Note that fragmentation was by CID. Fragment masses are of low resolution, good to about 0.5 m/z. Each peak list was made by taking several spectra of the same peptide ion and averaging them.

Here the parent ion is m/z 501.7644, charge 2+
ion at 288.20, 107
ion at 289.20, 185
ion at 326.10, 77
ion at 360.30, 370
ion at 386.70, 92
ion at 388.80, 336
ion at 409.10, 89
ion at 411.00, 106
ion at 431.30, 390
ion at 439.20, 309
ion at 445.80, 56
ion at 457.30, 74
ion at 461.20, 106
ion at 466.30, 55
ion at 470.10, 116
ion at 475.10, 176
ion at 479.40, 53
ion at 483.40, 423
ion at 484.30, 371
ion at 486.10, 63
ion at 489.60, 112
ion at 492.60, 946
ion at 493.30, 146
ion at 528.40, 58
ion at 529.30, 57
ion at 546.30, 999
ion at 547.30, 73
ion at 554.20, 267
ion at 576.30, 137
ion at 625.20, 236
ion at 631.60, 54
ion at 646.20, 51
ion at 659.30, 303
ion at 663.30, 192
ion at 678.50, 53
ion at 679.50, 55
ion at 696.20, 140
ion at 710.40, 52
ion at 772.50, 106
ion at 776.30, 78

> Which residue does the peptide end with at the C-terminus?
Arginine (R)

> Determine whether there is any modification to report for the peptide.
Nope.

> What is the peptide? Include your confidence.
ETLLDAANR - 99%

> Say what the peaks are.
* 289.20 = y2+
* 326.10 = b3-H2O+
* 360.30 = y3+
* 386.70 = y7++
* 431.30 = y4+
* 457.30 = b4+
* 492.60 = prec-H2O++
* 528.40 = y5-H2O+
* 546.30 = y5+
* 547.30 = y5+ iso1
* 659.30 = y6+
* 772.50 = y7+

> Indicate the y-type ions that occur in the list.
y2, y3, y4, y5, y6 and y7.

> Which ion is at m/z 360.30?
m/z 360.30 is y3+: the last 3 residues (ANR), charge 1+.